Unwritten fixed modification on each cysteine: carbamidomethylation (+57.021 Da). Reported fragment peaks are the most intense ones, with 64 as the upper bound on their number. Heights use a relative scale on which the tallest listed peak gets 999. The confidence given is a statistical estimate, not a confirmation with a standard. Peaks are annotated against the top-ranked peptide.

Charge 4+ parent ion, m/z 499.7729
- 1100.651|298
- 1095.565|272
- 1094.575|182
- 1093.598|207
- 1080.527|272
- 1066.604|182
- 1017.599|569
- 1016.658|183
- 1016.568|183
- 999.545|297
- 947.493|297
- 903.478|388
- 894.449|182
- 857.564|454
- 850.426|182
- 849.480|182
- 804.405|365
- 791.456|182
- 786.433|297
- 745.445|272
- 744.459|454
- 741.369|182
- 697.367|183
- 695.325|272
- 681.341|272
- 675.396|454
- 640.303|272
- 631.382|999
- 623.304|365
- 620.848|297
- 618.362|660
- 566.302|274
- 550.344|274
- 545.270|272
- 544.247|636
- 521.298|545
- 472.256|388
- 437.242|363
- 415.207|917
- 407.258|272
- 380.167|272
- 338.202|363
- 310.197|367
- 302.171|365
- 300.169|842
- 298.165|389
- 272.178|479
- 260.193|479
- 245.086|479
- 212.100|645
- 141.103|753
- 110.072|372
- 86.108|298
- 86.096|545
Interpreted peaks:
y2 +LK 260.193
y3 +F 407.258
y4 +N 521.298
y5 +P 618.362
y7 +EG 804.405
y8 +V 903.478
y9 +L 1016.568
y11++ +SH 620.848
y15+++ 566.302
b2 +LW 300.169
b4 +DE 544.247
y9-NH3 999.545
a2 272.178
imm L/I 86.096
imm H 110.072
Proposed sequence: LWDEVLSHLVEGPNFLK
Match probability: 0.99
Precursor error: +8.0 ppm | Backbone bonds with an ion: 10 of 16 | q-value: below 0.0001 | Protein: E3 ubiquitin-protein ligase UHRF2 (UHRF2, Q96PU4) | Protein's organism: Homo sapiens

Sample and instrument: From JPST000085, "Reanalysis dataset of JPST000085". Derived from Homo sapiens. Sample conditions: strain: 585A1 induced pluripotent stem cell line; material: cells. Digest: trypsin. Which instrument? TripleTOF 5600.